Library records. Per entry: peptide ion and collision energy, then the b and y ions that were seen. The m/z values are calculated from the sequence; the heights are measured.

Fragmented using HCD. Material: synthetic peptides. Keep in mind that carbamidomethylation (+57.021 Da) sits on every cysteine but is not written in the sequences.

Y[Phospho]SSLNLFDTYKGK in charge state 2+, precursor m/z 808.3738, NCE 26
147.1128[8] (y1)
204.1343[45] (y2)
331.0690[31] (b2)
332.2292[28] (y3)
418.1010[38] (b3)
495.2926[18] (y4)
531.1851[9] (b4)
543.2849[7] (y9++)
596.3402[48] (y5)
599.8270[19] (y10++)
643.3430[63] (y11++)
645.2280[21] (b5)
686.8590[23] (y12++)
711.3672[58] (y6)
758.3121[37] (b6)
858.4356[100] (y7)
905.3804[11] (b7)
971.5197[52] (y8)
1020.4074[14] (b8)
1085.5626[84] (y9)
1121.4551[3] (b9)
1198.6466[18] (y10)
1284.5184[2] (b10)
1285.6787[9] (y11)
1412.6134[3] (b11)
1469.6349[2] (b12)

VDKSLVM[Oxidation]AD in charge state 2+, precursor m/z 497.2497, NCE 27
134.0448[52] (y1)
205.0819[100] (y2)
215.1026[27] (b2)
343.1976[7] (b3)
352.1173[80] (y3)
390.2020[16] (y7++)
395.2124[55] (b7++)
430.7310[18] (b8++)
451.1857[26] (y4)
543.3137[28] (b5)
564.2698[10] (y5)
642.3821[58] (b6)
651.3018[35] (y6)
779.3968[66] (y7)
789.4175[62] (b7)
860.4546[9] (b8)
894.4237[67] (y8)

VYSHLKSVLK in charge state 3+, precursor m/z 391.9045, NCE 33
147.1128[100] (y1)
260.1969[48] (y2)
263.1390[5] (b2)
344.2418[2] (y6++)
359.2653[9] (y3)
408.2242[3] (b7++)
412.7713[89] (y7++)
446.2973[36] (y4)
456.2873[79] (y8++)
487.2299[3] (b4)
537.8190[44] (y9++)
574.3923[49] (y5)
600.3140[3] (b5)
687.4763[66] (y6)
815.4410[9] (b7)
824.5353[15] (y7)
911.5673[6] (y8)

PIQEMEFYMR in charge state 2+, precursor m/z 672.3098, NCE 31
175.1190[25] (y1)
211.1441[52] (b2)
306.1594[9] (y2)
339.2027[35] (b3)
468.2453[15] (b4)
469.2228[14] (y3)
616.2912[38] (y4)
728.3284[2] (b6)
745.3338[32] (y5)
876.3743[51] (y6)
1005.4169[71] (y7)
1133.4755[100] (y8)
1246.5594[20] (y9)

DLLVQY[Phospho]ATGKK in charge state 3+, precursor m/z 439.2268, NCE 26
147.1128[19] (y1)
229.1183[48] (b2)
332.2292[5] (y3)
342.2024[6] (b3)
374.1755[2] (y6++)
433.2769[6] (y4)
438.2048[38] (y7++)
487.7390[80] (y8++)
504.3140[12] (y5)
544.2810[100] (y9++)
747.3437[36] (y6)
875.4023[35] (y7)
974.4707[6] (y8)
984.4438[2] (b8)

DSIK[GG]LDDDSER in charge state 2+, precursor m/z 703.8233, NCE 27
175.1190[5] (y1)
203.0663[5] (b2)
304.1616[2] (y2)
316.1503[4] (b3)
391.1936[8] (y3)
506.2205[10] (y4)
546.2518[59] (y8++)
558.2882[19] (b4)
602.7938[35] (y9++)
621.2474[15] (y5)
646.3099[8] (y10++)
671.3723[10] (b5)
736.2744[62] (y6)
786.3992[3] (b6)
849.3585[100] (y7)
901.4261[2] (b7)
1016.4531[2] (b8)
1091.4963[42] (y8)
1204.5804[3] (y9)

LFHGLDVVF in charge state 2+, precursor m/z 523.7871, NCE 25
166.0863[74] (y1)
265.1547[13] (y2)
391.7134[8] (b7++)
398.2187[2] (b3)
441.2476[2] (b8++)
455.2401[1] (b4)
568.3242[3] (b5)
683.3511[13] (b6)
782.4196[100] (b7)
881.4880[66] (b8)

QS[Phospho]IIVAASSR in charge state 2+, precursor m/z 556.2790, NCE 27
175.1190[4] (y1)
262.1510[4] (y2)
295.6665[2] (y6++)
296.0642[6] (b2)
349.1830[17] (y3)
352.2085[3] (y7++)
409.1483[4] (b3)
420.2201[29] (y4)
491.2572[100] (y5)
522.2324[4] (b4)
590.3256[99] (y6)
703.4097[41] (y7)
816.4938[15] (y8)
983.4921[3] (y9)

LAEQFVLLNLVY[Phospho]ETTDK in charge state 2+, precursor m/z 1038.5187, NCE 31
147.1128[10] (y1)
185.1284[13] (b2)
314.1711[13] (b3)
442.2296[8] (b4)
464.2351[10] (y4)
589.2980[14] (b5)
593.2777[28] (y5)
688.3665[35] (b6)
801.4505[10] (b7)
836.3074[41] (y6)
935.3758[37] (y7)
1048.4598[43] (y8)
1162.5028[92] (y9)
1275.5868[68] (y10)
1388.6709[100] (y11)
1487.7393[50] (y12)
1634.8077[11] (y13)

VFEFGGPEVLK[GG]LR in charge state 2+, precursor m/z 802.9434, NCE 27
175.1190[8] (y1)
247.1441[49] (b2)
288.2030[12] (y2)
376.1867[41] (b3)
484.7980[11] (y7++)
513.3087[7] (y8++)
523.2551[5] (b4)
530.3409[18] (y3)
541.8195[8] (y9++)
580.2766[5] (b5)
615.3537[38] (y10++)
637.2980[6] (b6)
643.4250[32] (y4)
679.8750[22] (y11++)
742.4934[12] (y5)
753.4092[17] (y12++)
863.3934[5] (b8)
871.5359[4] (y6)
962.4618[5] (b9)
968.5887[59] (y7)
1025.6102[51] (y8)
1075.5459[3] (b10)
1082.6317[100] (y9)
1229.7001[54] (y10)
1317.6837[2] (b11)
1358.7427[28] (y11)
1430.7678[2] (b12)

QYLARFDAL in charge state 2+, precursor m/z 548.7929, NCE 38
132.1019[30] (y1)
203.1390[10] (y2)
292.1292[5] (b2)
405.2133[3] (b3)
447.7271[2] (b7++)
483.2456[16] (b8++)
621.3355[17] (y5)
692.3726[74] (y6)
779.4199[2] (b6)
805.4567[100] (y7)
894.4468[8] (b7)
968.5200[19] (y8)

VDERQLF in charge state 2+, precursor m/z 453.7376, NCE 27
166.0863[53] (y1)
215.1026[21] (b2)
279.1703[7] (y2)
314.6561[11] (b5++)
371.1981[3] (b6++)
500.2463[5] (b4)
563.3300[10] (y4)
628.3049[40] (b5)
692.3726[58] (y5)
741.3890[50] (b6)
807.3995[100] (y6)

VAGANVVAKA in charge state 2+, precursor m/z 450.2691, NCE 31
171.1128[64] (b2)
218.1499[33] (y2)
228.1343[25] (b3)
289.1870[41] (y3)
299.1714[5] (b4)
388.2554[43] (y4)
413.2143[34] (b5)
487.3239[12] (y5)
512.2827[39] (b6)
601.3668[20] (y6)
672.4039[10] (y7)
729.4254[100] (y8)
800.4625[85] (y9)

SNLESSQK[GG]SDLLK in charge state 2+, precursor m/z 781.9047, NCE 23
147.1128[25] (y1)
202.0822[55] (b2)
260.1969[16] (y2)
315.1663[26] (b3)
373.2809[13] (y3)
444.2089[35] (b4)
560.3038[12] (y9++)
575.3399[33] (y5)
624.8251[13] (y10++)
681.3672[69] (y11++)
817.4778[26] (y6)
988.4694[18] (b8)
1032.5684[37] (y8)
1119.6005[100] (y9)
1190.5284[14] (b10)
1248.6431[48] (y10)
1303.6124[20] (b11)
1416.6965[17] (b12)